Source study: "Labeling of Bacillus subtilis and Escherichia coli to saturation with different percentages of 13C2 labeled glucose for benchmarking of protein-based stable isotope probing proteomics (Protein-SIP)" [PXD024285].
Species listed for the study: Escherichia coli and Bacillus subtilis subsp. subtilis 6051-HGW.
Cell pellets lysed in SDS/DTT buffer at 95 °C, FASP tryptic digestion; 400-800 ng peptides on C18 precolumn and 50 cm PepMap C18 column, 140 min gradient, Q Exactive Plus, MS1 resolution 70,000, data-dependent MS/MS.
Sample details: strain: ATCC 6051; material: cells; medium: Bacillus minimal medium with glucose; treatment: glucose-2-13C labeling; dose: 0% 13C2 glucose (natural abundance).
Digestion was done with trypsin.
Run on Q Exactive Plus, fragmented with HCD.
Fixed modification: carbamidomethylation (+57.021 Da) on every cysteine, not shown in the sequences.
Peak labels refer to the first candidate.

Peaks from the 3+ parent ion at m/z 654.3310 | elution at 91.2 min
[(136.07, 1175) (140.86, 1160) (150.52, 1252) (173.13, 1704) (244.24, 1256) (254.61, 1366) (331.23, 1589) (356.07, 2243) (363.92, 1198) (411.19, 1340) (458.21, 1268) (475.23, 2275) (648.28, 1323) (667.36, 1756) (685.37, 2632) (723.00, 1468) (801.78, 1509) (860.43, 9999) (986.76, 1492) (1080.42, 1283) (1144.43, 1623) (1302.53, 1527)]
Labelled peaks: 860.43 (y(8)); 685.37 (b(7)); 475.23 (b(5)); 667.36 (b(7)-H2O); 331.23 (y(3)); 458.21 (b(5)-NH3)
Best hit: QAGFAPLVSTEGEDLDAIK (tentative, 60%)
Measured neutral mass: 1959.971 Da